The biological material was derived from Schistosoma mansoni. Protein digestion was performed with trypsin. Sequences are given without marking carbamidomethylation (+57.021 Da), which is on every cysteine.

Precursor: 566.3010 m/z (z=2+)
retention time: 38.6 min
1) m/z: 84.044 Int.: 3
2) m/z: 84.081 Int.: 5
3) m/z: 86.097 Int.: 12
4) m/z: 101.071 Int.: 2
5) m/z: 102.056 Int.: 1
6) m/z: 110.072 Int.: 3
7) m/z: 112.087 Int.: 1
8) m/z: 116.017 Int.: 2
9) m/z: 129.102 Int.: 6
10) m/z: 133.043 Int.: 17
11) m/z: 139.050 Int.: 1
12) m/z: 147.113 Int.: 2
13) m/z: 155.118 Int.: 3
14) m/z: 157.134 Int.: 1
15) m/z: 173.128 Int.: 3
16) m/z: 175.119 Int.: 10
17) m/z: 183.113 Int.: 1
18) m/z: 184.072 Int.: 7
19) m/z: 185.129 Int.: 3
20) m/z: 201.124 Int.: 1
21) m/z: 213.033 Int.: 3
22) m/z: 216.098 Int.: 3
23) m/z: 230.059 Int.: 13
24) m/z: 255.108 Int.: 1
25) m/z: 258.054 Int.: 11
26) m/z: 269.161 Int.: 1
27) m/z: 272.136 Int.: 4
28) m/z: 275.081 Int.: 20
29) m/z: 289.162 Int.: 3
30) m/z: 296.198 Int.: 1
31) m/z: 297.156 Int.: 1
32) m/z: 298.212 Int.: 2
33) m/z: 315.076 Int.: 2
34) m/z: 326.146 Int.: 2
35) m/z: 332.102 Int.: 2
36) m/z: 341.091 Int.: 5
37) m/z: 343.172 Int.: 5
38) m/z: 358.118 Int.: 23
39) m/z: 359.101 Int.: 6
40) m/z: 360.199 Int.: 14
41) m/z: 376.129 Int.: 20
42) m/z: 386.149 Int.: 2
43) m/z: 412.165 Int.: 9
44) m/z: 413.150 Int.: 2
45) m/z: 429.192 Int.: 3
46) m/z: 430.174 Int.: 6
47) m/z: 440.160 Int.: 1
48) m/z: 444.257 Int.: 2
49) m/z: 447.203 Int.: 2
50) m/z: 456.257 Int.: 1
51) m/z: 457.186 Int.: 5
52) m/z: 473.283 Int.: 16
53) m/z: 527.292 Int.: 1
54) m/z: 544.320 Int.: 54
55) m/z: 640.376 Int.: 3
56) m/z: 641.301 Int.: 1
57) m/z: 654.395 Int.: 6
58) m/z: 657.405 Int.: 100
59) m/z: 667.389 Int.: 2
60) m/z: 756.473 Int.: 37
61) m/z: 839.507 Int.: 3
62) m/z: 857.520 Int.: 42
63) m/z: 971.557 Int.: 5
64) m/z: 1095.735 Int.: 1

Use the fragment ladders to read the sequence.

The precursor has m/z 566.3010 and charge 2+, which gives a neutral mass of 1130.587 Da.

The y series is read from the C-terminus and starts from water plus a proton (19.018):
y1 175.119: +156.101 = R
y2 289.162: +114.043 = N
y3 360.199: +71.037 = A
y4 473.283: +113.084 = L/I
y5 544.320: +71.037 = A
y6 657.405: +113.085 = L/I
y7 756.473: +99.068 = V
y8 857.520: +101.047 = T
y9 971.557: +114.037 = N
Delta (MH+ - last y): 160.04 = C(+57.02)

b series, read from the N-terminus, beginning at a proton (1.007):
b2 275.081: +274.074 = a gap that fits C(+57.02) + N (order open)
b3 376.129: +101.048 = T

CNTVLAIANR matches; calculated mass 1130.587 Da. The ladders do not distinguish L from I.

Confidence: near certain, 99%
Fragment annotation:
m/z 86.097: immonium L/I
m/z 112.087: immonium R-NH3
m/z 133.043: a1
m/z 157.134: internal LA-CO
m/z 173.128: internal TV-CO
m/z 175.119: y1
m/z 183.113: internal TV-H2O
m/z 185.129: internal LA
m/z 201.124: internal TV
m/z 216.098: internal NT
m/z 258.054: b2-NH3
m/z 272.136: y2-NH3
m/z 275.081: b2
m/z 289.162: y2
m/z 298.212: internal LAI
m/z 343.172: y3-NH3
m/z 358.118: b3-H2O
m/z 359.101: b3-NH3
m/z 360.199: y3
m/z 376.129: b3
m/z 456.257: y4-NH3
m/z 457.186: b4-H2O
m/z 473.283: y4
m/z 527.292: y5-NH3
m/z 544.320: y5
m/z 640.376: y6-NH3
m/z 657.405: y6
m/z 756.473: y7
m/z 839.507: y8-H2O
m/z 857.520: y8
m/z 971.557: y9